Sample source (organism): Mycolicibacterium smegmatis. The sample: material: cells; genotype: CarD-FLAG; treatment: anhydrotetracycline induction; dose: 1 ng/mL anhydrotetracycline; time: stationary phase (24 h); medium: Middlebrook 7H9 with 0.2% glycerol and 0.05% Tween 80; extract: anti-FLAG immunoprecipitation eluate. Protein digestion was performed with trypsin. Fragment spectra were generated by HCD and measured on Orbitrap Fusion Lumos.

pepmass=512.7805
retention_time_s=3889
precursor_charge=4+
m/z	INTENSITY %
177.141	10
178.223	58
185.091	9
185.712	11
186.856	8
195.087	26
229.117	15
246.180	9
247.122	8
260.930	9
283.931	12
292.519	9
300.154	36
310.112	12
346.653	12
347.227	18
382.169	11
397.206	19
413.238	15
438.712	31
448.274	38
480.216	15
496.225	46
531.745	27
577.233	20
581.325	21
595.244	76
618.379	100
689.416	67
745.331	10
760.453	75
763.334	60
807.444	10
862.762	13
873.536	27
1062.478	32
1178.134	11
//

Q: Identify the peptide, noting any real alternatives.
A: GHDLGDPAIDALLAAGITTVK, 0.99

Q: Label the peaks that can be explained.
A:
- 195.09: b2+
- 229.12: internal-DL
- 246.18: y2+
- 300.15: internal-AID
- 310.11: b3+
- 346.65: b7++
- 347.23: y3+
- 382.17: b8++
- 397.21: internal-DPAI
- 413.24: internal-IDAL
- 438.71: b9++
- 448.27: y4+
- 480.22: b5+
- 496.23: b10++
- 531.75: b11++
- 577.23: b6-H2O+
- 581.33: internal-PAIDAL
- 595.24: b6+
- 618.38: y6+
- 689.42: y7+
- 760.45: y8+
- 763.33: b8+
- 873.54: y9+
- 1062.48: b11+

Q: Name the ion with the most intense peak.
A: The identity of the m/z 618.379 peak is y6+: the last 6 residues (GITTVK), charge 1+.